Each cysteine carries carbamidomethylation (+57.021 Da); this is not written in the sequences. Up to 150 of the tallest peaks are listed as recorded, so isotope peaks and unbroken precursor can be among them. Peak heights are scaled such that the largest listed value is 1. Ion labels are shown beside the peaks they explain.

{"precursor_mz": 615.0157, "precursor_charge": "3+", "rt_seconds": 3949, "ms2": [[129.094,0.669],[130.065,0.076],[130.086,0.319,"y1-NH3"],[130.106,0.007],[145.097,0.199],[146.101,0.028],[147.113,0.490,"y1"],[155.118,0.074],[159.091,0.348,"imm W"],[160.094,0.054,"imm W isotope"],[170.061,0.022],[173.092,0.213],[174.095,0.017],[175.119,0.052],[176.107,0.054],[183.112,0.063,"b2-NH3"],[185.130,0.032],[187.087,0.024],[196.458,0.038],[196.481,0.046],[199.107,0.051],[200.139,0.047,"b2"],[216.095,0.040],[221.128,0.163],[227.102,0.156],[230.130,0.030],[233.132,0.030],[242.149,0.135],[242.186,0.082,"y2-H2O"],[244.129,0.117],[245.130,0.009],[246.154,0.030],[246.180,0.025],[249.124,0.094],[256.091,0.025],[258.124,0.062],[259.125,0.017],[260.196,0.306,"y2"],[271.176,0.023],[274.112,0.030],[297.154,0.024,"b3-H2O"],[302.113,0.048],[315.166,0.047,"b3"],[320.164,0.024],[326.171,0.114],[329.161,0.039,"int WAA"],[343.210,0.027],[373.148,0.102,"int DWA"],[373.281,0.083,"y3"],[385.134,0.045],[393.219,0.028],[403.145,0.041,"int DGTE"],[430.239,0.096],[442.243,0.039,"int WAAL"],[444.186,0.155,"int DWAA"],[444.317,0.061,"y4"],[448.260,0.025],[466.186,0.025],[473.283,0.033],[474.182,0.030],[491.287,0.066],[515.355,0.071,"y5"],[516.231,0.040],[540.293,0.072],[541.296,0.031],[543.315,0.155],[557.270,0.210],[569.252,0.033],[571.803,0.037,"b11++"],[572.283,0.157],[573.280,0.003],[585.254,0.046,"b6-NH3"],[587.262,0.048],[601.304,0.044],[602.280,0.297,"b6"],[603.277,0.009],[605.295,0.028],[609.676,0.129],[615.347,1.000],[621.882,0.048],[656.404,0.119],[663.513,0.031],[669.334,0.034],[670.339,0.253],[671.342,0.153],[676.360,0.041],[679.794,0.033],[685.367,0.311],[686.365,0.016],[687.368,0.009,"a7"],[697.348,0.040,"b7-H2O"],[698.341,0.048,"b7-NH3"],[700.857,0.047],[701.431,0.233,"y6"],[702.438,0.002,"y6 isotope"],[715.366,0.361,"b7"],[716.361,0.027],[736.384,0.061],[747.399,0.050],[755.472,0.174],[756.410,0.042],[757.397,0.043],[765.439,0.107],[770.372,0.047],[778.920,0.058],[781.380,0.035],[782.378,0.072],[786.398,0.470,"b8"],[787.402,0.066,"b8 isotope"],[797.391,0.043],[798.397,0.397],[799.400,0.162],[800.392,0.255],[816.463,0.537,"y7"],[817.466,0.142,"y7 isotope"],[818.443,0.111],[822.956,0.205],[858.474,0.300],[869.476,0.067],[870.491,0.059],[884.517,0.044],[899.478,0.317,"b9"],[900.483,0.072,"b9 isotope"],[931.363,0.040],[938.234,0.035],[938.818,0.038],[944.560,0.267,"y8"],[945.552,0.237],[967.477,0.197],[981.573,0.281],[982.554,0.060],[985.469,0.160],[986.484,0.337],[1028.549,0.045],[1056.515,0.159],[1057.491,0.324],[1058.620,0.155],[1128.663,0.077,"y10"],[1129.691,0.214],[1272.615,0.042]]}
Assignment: KADGTEIALKDWAALIK
Estimated confidence: confident, 99%
Modifications: none; Elemental formula: C84H139N21O25; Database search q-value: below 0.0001; Observed mass: 1842.025 Da; Residues the ladder does not order: K1-A2, G4-E6
Likely also present: TAAWQEFFAR (2+, m/z 613.80): b2 173.09; y1 175.12; b3 244.13; y2 246.15; y4 540.29; y5 669.33; y6 797.39

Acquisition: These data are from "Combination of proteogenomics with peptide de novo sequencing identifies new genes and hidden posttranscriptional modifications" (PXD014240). The sample analysed here came from Sordaria macrospora. Conditions of this sample: strain: R19027 (wild type); genotype: wild type; genome: PRJNA391581; material: mycelium; time: 7 days; medium: BMM liquid medium; method: trypsin digestion, pH 8. Digestion enzyme: trypsin.